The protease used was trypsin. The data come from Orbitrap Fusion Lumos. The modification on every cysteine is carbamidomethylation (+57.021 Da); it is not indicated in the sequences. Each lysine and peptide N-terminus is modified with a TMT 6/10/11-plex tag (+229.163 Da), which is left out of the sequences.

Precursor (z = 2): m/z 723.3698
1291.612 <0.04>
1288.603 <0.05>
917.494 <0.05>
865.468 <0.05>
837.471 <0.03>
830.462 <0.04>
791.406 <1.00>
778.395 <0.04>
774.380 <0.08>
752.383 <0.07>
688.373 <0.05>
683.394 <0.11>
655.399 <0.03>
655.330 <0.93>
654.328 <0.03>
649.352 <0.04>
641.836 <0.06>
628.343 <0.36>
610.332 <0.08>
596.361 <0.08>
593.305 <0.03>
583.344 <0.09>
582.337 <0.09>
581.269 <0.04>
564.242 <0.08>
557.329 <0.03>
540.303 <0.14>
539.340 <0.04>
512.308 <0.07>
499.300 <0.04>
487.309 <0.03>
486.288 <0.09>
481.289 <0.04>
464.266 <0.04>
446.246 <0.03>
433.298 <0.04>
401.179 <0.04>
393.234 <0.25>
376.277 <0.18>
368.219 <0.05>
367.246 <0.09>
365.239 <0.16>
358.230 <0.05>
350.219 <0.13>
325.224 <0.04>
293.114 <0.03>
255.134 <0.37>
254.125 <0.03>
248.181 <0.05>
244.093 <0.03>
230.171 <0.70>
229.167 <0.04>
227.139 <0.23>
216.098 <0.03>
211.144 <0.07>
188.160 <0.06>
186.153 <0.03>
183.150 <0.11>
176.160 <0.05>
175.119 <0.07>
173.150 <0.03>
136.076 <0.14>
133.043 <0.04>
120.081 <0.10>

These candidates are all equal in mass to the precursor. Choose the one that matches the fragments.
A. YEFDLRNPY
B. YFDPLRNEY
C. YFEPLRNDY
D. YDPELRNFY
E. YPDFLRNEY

B, i.e. YFDPLRNEY.

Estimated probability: 95%
Fragment matches: {"581.269": "y4+", "791.406": "y6+", "393.234": "b1+", "540.303": "b2+", "655.330": "b3+", "752.383": "b4+", "865.468": "b5+", "293.114": "y2-H2O+", "564.242": "y4-NH3+", "774.380": "y6-NH3+", "365.239": "a1+", "512.308": "a2+", "837.471": "a5+", "183.150": "internal-PL-CO", "211.144": "internal-PL", "216.098": "internal-NE-CO", "244.093": "internal-NE", "367.246": "internal-PLR", "481.289": "internal-PLRN", "610.332": "internal-PLRNE", "120.081": "F immonium", "136.076": "Y immonium", "230.171": "whole tag"}